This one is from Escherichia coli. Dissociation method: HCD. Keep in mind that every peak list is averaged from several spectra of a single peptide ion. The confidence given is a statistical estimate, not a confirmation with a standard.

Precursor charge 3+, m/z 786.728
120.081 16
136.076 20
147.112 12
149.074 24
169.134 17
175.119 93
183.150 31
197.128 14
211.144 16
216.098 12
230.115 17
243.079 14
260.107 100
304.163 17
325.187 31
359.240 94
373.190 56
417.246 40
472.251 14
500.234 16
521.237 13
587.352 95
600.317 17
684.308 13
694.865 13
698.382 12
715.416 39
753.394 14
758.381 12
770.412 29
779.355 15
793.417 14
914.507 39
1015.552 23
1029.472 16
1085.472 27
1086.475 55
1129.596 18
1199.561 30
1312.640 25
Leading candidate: PINFQGLGSDEANTQAQGILER, 99%
Modifications: none; Chemical formula: C100H160N30O36; Theoretical neutral mass: 2357.1612 Da; Stretches of unproven order: P1-I2, G6-L7, G8-A12, T14-A16, G18-I19
Ions assigned: 587.352 = y(5), 175.119 = y(1), 417.246 = y(3), 715.416 = y(6), 183.150 = a(2), 325.187 = b(3), 770.412 = b(7), 1312.640 = y(12)-NH3, 1015.552 = y(9), 1129.596 = y(10), 230.115 = TQ internal, 304.163 = y(2), 600.317 = b(5), 120.081 = imm(F), 211.144 = b(2), 472.251 = b(4), 753.394 = b(7)-NH3, 698.382 = y(6)-NH3, 216.098 = NT internal